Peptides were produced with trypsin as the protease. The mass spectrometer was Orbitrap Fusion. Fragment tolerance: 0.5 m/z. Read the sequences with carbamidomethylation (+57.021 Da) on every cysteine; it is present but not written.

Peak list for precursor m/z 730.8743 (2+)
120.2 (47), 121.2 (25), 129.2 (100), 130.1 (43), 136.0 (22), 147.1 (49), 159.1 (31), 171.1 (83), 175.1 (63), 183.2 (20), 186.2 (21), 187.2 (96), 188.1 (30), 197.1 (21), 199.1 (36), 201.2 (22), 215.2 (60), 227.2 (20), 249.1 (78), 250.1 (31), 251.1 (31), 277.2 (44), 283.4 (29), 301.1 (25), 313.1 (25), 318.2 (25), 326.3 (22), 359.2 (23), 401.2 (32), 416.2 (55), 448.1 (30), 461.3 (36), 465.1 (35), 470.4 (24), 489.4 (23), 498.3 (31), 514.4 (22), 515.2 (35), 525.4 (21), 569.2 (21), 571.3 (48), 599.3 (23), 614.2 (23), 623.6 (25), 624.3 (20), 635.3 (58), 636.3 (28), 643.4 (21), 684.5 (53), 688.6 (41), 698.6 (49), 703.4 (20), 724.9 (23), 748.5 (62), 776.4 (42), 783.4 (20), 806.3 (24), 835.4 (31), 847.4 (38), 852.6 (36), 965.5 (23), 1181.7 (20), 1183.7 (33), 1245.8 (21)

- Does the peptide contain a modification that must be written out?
  Yes, modified as follows: oxidation on M11.

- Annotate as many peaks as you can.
  147.1 y1+ +K, 318.2 y3+ +NG, 465.1 y4+ +M[Oxidation], 635.3 y6+ +GI, 748.5 y7+ +I, 847.4 y8+ +V, 199.1 b2+ +VV, 614.2 b6+, 129.2 y1-H2O+, 186.2 y2-H2O+, 301.1 y3-NH3+, 448.1 y4-NH3+, 171.1 a2+, 401.2 a4+, 636.3 y6+ M+1

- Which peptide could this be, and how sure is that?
  VVDDNAVIGIM[Oxidation]NGK (0.99)

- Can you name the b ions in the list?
  b2 and b6.

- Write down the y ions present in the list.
  y1, y3, y4, y6, y7 and y8.

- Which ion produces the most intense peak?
  Ion y1-H2O+ is the peak at m/z 129.2: the last residue (K), charge 1+ after loss of water.

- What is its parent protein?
  DUF4334 domain-containing protein (MSMEG_6352, A0R5X9), residues 124 to 137.